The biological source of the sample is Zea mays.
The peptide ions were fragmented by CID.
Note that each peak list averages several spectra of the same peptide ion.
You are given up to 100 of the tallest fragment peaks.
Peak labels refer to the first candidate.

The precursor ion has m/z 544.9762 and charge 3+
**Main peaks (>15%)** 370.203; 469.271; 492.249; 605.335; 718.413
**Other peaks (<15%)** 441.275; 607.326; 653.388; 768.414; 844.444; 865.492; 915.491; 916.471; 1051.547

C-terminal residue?
Arginine, i.e. R.

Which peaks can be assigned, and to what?
492.249  y4
605.335  y5
718.413  y6
865.492  y7
1051.547  y9
370.203  b3
469.271  b4
653.388  b6
768.414  b7
915.491  b8
441.275  a4

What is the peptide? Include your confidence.
  IQQVLADFLLSMVR, near certain

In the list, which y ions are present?
y4, y5, y6, y7 and y9.

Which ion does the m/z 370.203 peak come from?
m/z 370.203 is labelled b3, which refers to the first 3 residues (IQQ), charge 1+.

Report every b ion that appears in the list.
b3, b4, b6, b7 and b8.